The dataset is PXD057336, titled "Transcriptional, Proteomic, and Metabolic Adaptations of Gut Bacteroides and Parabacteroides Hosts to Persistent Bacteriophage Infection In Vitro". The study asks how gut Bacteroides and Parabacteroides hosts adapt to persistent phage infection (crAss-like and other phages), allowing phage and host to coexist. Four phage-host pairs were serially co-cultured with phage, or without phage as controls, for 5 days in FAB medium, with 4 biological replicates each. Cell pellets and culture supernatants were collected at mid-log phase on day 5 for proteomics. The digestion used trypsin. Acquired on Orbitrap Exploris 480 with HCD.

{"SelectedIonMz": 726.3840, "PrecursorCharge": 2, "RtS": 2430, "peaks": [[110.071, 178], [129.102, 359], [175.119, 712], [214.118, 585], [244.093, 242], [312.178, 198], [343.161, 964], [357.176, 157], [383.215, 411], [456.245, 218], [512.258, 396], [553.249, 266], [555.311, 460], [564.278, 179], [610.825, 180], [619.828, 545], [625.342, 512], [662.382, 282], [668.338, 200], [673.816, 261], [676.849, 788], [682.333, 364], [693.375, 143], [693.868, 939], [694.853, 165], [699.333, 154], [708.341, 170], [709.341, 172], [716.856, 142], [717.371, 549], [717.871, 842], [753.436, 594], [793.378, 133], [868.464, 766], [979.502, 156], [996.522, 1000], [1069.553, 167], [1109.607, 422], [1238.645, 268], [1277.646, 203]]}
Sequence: VNELQDKLEAHR - almost certain
Formula: C61H102N20O21
Monoisotopic mass: 1450.7528 Da
Mass error: +0.4 ppm
Intensity explained: 73%
Cleavages seen: 11 of 11
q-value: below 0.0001
From protein: Diaminopimelate decarboxylase (lysA, A0AAQ0LU00)
Location: 206-217
Observed mass: 1450.753 Da
Residues the ladder does not order: none
Peak labels: 110.071 = imm H, 175.119 = y1, 214.118 = b2, 244.093 = int NE, 312.178 = y2, 343.161 = b3, 357.176 = int NEL, 383.215 = y3, 456.245 = b4, 512.258 = y4, 555.311 = y9^2, 610.825 = y10-H2O^2, 619.828 = y10^2, 625.342 = y5, 668.338 = y11-NH3^2, 676.849 = y11^2, 699.333 = b6, 717.871 = precursor-NH3^2, 753.436 = y6, 868.464 = y7, 979.502 = y8-NH3, 996.522 = y8, 1069.553 = b9, 1109.607 = y9, 1238.645 = y10, 1277.646 = b11